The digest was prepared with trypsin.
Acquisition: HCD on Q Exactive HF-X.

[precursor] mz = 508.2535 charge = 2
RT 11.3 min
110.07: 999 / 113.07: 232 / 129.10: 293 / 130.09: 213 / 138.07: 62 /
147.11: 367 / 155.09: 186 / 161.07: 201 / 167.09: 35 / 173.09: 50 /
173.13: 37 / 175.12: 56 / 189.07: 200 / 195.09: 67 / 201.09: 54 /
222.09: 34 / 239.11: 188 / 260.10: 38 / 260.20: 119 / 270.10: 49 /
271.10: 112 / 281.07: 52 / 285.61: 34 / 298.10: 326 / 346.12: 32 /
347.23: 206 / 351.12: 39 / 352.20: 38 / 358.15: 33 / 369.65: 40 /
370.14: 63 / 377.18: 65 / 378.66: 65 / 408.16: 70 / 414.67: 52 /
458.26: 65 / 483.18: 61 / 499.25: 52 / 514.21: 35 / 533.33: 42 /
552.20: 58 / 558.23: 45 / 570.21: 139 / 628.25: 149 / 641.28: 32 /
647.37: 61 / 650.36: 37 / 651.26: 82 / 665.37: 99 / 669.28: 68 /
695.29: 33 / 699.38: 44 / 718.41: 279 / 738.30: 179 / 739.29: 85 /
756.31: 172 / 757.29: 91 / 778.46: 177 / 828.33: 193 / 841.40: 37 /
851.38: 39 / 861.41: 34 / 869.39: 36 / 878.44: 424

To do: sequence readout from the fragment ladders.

A precursor at m/z 508.2535 with charge 2+ means a neutral mass of 1014.492 Da.

y ladder (C-terminus first), start = water + proton (19.018):
y1 147.11: +128.09 = K
y2 260.20: +113.09 = L/I
y3 347.23: +87.03 = S
y5 533.33: +186.10 = a mass that would fit S + V
y6 647.37: +114.04 = N
y7 718.41: +71.04 = A
y8 878.44: +160.03 = C(+57.02)
Mass difference, last y ion to MH+: 137.06 = H

b series, reading in from the N-terminus, initial value a proton (1.007):
b2 298.10: +297.09 = a mass that would fit C(+57.02) + H
b4 483.18: +185.08 = a mass that would fit A + N, or G + Q
b5 570.21: +87.03 = S
b6 669.28: +99.07 = V
b7 756.31: +87.03 = S
b8 869.39: +113.08 = L/I
Gap from the last b ion to MH+ - H2O: 128.10 = K

It matches HC[Carbamidomethyl]ANSVSLK, which is 1014.492 Da by calculation. Caveat: nothing in these steps tells L from I.

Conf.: near certain, 99%
Fragment matches: 110.07 Imm-H; 129.10 y1-H2O; 130.09 y1-NH3; 147.11 y1; 260.20 y2; 270.10 a2; 285.61 b5²⁺; 298.10 b2; 346.12 internal C[Carbamidomethyl]AN; 347.23 y3; 351.12 b3-H2O; 369.65 b7-H2O²⁺; 370.14 b7-NH3²⁺; 378.66 b7²⁺; 483.18 b4; 499.25 p-H2O²⁺; 533.33 y5; 552.20 b5-H2O; 570.21 b5; 641.28 a6; 647.37 y6; 651.26 b6-H2O; 669.28 b6; 718.41 y7; 738.30 b7-H2O; 739.29 b7-NH3; 756.31 b7; 841.40 a8; 851.38 b8-H2O; 861.41 y8-NH3; 869.39 b8; 878.44 y8